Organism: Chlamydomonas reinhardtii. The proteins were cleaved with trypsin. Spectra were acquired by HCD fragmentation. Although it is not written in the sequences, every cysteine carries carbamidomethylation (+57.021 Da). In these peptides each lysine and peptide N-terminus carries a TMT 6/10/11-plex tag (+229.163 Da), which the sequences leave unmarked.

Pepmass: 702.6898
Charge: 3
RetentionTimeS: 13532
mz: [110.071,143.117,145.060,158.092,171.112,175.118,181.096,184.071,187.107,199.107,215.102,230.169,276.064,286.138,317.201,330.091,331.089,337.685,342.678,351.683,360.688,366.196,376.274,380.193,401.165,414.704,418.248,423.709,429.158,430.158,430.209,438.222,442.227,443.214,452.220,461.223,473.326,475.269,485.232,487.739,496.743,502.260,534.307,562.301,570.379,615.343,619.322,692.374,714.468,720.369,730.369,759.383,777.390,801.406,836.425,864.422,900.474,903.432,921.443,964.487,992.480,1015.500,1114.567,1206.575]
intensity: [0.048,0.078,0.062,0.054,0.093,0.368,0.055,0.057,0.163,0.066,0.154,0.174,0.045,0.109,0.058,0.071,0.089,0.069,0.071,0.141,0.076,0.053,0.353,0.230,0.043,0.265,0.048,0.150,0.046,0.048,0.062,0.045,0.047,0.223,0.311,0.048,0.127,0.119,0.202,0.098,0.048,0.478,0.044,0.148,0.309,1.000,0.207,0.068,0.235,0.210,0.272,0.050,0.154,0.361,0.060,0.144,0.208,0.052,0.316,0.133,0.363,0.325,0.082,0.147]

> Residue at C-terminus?
That is arginine (R).

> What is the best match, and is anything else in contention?
STGSGTGSGAVDVADLPTER
Estimated confidence: 99%

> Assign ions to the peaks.
143.117: int. AV-CO
145.060: int. GS
158.092: y1-NH3
171.112: int. AV
175.118: y1
181.096: int. PT-H2O
187.107: int. VD-CO
199.107: int. PT
215.102: int. VD
230.169: intact tag
286.138: int. AVD
317.201: b1
401.165: int. DVAD
418.248: b2
442.227: y8-NH3²⁺
475.269: b3
485.232: y4-NH3
502.260: y4
534.307: a4
562.301: b4
615.343: y5
619.322: b5
692.374: a6
720.369: b6
730.369: y6
759.383: b7-H2O
777.390: b7
801.406: y7
836.425: a8
864.422: b8
900.474: y8
903.432: b9-H2O
921.443: b9
964.487: a10
992.480: b10
1015.500: y9
1114.567: y10
1206.575: b12

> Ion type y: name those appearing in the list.
y1, y4, y5, y6, y7, y8, y9 and y10.

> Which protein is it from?
Protein kinase domain-containing protein (CHLRE_14g626466v5, A0A2K3CYC2), residues 730 to 749.

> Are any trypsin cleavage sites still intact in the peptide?
There are none.